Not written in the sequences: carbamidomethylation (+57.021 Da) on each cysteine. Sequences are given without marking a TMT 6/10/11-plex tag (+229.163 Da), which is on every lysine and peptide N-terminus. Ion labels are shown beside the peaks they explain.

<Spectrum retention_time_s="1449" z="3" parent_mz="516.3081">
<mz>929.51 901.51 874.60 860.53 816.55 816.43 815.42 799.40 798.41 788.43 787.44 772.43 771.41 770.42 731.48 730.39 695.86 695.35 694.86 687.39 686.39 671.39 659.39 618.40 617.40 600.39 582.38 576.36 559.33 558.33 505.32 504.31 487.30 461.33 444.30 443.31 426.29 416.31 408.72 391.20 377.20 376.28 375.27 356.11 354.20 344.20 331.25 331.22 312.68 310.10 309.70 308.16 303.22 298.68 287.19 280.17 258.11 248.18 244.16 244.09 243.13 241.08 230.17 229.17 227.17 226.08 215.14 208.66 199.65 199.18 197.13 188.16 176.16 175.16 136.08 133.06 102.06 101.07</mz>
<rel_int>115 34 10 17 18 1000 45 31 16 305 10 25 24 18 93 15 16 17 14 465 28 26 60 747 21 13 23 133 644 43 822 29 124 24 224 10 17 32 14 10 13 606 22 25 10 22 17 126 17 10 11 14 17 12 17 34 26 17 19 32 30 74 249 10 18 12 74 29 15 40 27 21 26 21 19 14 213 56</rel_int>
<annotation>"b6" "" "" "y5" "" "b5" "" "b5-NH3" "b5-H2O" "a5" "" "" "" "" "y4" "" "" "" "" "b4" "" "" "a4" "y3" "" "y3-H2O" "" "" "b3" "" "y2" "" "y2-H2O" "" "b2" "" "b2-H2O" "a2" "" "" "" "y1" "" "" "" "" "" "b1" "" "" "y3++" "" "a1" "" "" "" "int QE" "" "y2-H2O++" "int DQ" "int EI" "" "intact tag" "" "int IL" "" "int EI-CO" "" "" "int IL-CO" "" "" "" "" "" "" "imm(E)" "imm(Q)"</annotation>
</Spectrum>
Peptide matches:
* TIDQEILEK, probability 99%
Precursor error: +0.3 ppm
Explained intensity: 85%
Backbone bonds with an ion: 8 of 8
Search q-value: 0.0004
Source protein: N-acetylglucosamine-6-sulfatase (GNS, F1NI04)
Position in protein: 478-486
Taxon: Gallus gallus

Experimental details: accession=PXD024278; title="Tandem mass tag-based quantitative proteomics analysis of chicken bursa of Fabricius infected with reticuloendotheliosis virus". Source species: Gallus gallus. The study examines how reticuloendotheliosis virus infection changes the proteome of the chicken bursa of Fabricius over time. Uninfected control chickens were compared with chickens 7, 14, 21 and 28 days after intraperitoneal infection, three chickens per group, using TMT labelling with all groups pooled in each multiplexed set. Sample details: strain: specific-pathogen-free chicken; material: bursa of Fabricius; fraction: 5. Enzyme: trypsin. Precursors were fragmented using HCD; instrument: Q Exactive Plus.